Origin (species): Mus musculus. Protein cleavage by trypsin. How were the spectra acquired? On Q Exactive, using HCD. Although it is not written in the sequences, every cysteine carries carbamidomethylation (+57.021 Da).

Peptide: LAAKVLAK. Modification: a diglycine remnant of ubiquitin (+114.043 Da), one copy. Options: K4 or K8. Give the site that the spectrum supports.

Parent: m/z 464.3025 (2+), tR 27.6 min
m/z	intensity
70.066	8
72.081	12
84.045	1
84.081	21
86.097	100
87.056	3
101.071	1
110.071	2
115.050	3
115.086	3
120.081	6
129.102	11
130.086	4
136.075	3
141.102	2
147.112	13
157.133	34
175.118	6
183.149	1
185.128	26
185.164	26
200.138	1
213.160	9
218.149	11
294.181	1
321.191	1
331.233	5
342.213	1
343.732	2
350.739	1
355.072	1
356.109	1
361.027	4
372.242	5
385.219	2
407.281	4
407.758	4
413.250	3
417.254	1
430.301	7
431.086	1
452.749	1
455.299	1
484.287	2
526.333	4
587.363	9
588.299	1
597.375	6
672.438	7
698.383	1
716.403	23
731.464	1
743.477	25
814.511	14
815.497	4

The modification is assigned to K4: LAAK[GG]VLAK. The ions y_1+ at 147.112, y_2+ at 218.149 and y_4+ at 430.301 fit K4 and not K8.

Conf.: 99%
Interpreted peaks:
| m/z | ion |
|---|---|
| 147.11 | y_1+ +K |
| 218.15 | y_2+ +A |
| 331.23 | y_3+ +L |
| 430.30 | y_4+ +V |
| 672.44 | y_5+ +K[GG] |
| 743.48 | y_6+ +A |
| 372.24 | y_6++ |
| 814.51 | y_7+ +A |
| 407.76 | y_7++ |
| 185.13 | b_2+ +LA |
| 597.38 | b_5+ +AK[GG]V |
| 129.10 | y_1-H2O+ |
| 130.09 | y_1-NH3+ |
| 200.14 | y_2-H2O+ |
| 157.13 | a_2+ |
| 455.30 | precursor-H2O++ |
| 185.16 | internal VL-CO |
| 213.16 | internal VL |
| 342.21 | internal K[GG]V |
| 385.22 | internal AAK[GG] |
| 413.25 | internal AK[GG]V |
| 484.29 | internal AAK[GG]V |
| 526.33 | internal AK[GG]VL |
| 72.08 | imm V |
| 84.08 | imm K-NH3 |
| 86.10 | imm L/I |